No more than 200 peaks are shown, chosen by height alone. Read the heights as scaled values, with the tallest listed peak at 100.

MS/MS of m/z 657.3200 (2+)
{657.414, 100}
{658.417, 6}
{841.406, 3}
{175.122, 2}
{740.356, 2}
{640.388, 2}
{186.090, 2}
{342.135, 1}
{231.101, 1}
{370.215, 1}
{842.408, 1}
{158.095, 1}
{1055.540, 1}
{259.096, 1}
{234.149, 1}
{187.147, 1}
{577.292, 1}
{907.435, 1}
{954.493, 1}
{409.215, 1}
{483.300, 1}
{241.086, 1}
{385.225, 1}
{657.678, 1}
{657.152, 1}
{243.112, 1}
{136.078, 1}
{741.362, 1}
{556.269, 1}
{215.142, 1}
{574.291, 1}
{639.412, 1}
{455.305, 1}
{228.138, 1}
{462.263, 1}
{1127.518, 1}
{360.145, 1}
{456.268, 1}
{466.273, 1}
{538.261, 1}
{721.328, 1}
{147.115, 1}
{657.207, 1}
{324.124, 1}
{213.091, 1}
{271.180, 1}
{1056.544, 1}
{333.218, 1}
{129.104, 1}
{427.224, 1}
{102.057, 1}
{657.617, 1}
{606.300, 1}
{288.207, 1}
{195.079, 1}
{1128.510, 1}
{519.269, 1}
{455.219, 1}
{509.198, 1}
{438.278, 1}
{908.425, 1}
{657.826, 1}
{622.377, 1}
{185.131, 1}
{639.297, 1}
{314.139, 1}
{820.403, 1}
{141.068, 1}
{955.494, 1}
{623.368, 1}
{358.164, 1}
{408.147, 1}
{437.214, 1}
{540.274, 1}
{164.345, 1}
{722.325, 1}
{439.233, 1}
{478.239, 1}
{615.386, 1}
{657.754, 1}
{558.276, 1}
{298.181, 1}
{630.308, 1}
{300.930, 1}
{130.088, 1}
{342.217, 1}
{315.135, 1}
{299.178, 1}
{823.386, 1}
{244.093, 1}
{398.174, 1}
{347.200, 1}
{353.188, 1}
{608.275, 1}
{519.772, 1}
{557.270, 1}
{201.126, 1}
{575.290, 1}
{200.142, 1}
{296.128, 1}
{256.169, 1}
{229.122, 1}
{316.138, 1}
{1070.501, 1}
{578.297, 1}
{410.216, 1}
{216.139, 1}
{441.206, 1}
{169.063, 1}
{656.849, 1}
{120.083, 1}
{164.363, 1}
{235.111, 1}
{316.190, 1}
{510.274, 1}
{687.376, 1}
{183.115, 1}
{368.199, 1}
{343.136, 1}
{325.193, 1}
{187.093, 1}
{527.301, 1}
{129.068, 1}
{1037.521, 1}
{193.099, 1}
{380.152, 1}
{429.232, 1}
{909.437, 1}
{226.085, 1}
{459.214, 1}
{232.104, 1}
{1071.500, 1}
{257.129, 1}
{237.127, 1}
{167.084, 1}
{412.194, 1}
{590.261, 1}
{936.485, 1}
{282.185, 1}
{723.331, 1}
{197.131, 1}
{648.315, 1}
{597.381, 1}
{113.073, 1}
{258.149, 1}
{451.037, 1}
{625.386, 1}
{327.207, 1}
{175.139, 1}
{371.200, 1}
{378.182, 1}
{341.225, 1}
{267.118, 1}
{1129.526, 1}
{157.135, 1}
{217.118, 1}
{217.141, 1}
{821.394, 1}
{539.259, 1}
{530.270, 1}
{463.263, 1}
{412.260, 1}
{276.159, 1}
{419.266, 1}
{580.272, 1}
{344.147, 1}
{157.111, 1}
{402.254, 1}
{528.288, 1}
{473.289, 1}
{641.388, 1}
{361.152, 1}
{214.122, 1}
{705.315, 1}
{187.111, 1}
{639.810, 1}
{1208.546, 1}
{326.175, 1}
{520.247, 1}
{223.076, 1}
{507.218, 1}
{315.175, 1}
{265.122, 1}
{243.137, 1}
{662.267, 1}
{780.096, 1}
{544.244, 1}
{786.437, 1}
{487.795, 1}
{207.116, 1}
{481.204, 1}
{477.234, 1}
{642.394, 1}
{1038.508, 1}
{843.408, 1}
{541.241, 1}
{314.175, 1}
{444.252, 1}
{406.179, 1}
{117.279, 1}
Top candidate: EETLTYDEVSK, probability 99%
Formula: C56H88N12O24
Theoretical neutral mass: 1312.6034 Da
Mass error: +16.7 ppm
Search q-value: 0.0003
Stretches of unproven order: none
Interpreted peaks: a_1 = 102.057, y_1-H2O = 129.104, y_1-NH3 = 130.088, immonium Y = 136.078, y_1 = 147.115, y_2-H2O = 216.139, a_2 = 231.101, a_2 M+1 = 232.104, y_2 = 234.149, b_2-H2O = 241.086, b_2 = 259.096, y_3-NH3 = 316.190, y_3 = 333.218, b_3-H2O = 342.135, b_3-H2O M+1 = 343.136, b_3 = 360.145, b_3 M+1 = 361.152, int TYD = 380.152, int YDE = 408.147, y_4-H2O = 444.252, b_4-H2O = 455.219, y_4 = 462.263, y_4 M+1 = 463.263, int YDEV = 507.218, int TYDE = 509.198, y_9-H2O²⁺ = 519.269, y_9-H2O²⁺ M+1 = 519.772, b_5-H2O = 556.269, b_5-H2O M+1 = 557.270, y_5 = 577.292, y_5 M+1 = 578.297, parent-H2O²⁺ = 648.315, y_6 = 740.356, y_6 M+1 = 741.362, y_7 = 841.406, y_7 M+1 = 842.408, y_7 M+2 = 843.408, y_8-H2O = 936.485, y_8 = 954.493, y_8 M+1 = 955.494, y_9-H2O = 1037.521, y_9-NH3 = 1038.508, y_9 = 1055.540, y_9 M+1 = 1056.544
Likely also present: NAGYSVDGAMAEK/2 at m/z 656.81, with b_2 = 186.090, b_3 = 243.112, y_2 = 276.159, y_3 = 347.200, b_4 = 406.179, y_4 = 478.239, y_6 = 606.300, y_7 = 721.328, y_8 = 820.403, y_9 = 907.435, y_10 = 1070.501, y_11 = 1127.518

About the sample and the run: Experimental condition: material: bacterial cells; medium: meat simulation medium; time: exponential growth phase. Protease used: trypsin. Peptides were fragmented with HCD and the spectra were recorded on Q Exactive HF-X.